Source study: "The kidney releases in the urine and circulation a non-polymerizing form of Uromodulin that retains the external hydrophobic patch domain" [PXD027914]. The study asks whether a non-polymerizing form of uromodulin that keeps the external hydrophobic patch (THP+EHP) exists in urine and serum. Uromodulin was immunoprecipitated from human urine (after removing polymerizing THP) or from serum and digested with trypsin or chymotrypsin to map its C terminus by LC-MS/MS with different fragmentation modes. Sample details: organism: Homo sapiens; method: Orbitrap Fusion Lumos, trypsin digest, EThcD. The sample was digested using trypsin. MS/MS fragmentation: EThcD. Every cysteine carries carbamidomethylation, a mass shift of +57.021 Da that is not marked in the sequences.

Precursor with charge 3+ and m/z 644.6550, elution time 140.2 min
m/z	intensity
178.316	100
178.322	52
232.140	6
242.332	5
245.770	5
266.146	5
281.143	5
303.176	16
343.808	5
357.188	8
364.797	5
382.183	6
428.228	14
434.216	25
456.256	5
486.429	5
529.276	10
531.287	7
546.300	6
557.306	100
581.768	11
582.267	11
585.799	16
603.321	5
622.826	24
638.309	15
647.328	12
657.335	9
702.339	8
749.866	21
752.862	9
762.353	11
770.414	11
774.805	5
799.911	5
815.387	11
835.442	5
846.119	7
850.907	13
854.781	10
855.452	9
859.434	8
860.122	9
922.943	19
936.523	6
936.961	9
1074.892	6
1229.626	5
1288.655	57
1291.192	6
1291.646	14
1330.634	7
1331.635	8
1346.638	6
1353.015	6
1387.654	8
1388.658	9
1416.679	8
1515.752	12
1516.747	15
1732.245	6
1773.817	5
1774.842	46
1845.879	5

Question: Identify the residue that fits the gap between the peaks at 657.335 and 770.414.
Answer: The match is leucine or isoleucine (L/I): gap 113.079, residue mass 113.084.

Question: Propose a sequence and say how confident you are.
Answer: AAWVTGAIWDVDGGVMAGR
Confidence in the match: firm, 99%

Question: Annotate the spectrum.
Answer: 232.14: y2; 303.18: y3; 428.23: b4; 434.22: y4; 529.28: b5; 546.30: c5; 581.77: y11(2+); 582.27: y11(2+) 13C; 603.32: c6; 638.31: y12(2+); 647.33: y7; 657.34: b7; 702.34: y14(2+); 752.86: y15(2+); 762.35: y8; 770.41: b8; 922.94: z18(2+); 1330.63: z13; 1331.64: z13+1; 1346.64: y13; 1387.65: z14; 1388.66: z14+1; 1416.68: c14; 1515.75: c15; 1516.75: c15 13C; 1774.84: c18; 1845.88: z18+1

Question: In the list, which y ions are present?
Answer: y2, y3, y4, y7, y8, y11, y12, y13, y14 and y15.